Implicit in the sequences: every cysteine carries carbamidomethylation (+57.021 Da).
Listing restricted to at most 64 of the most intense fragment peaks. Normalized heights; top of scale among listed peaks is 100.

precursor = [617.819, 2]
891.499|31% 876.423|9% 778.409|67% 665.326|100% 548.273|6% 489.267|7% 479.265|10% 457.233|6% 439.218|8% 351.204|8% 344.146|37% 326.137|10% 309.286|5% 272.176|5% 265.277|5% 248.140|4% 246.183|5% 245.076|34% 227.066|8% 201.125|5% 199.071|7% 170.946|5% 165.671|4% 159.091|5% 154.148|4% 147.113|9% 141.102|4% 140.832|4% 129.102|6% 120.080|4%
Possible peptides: {"EN[Deamidated]VLIGEGAGFK": "98%"}
Modifications: deamidation on N2
Molecular formula: C55H87N13O19
Monoisotopic mass: 1233.6241 Da
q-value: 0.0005
Protein: Medium-chain specific acyl-CoA dehydrogenase, mitochondrial (LOC113507884, A0A7E5X1R8)
Location: 260-271
Order taken from the database: E1-N2, G6-E7, G8-A9, G10-F11
Labelled peaks: 147.113: y1, 351.204: y3, 479.265: y5, 665.326: y7, 778.409: y8, 891.499: y9, 245.076: b2, 344.146: b3, 457.233: b4, 129.102: y1-H2O, 227.066: b2-H2O, 326.137: b3-H2O, 439.218: b4-H2O, 120.080: immonium F

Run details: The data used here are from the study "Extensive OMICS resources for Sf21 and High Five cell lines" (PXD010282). Species in the dataset: Spodoptera frugiperda and Trichoplusia ni. Sample conditions: strain: High Five; material: cells; extract: tryptic peptides, high pH reversed-phase prefractionated; method: MaxQuant Andromeda peak list, HCD FTMS. Digestion was done with trypsin. Processing: isotope clusters collapsed and converted to charge 1; other peaks left as measured.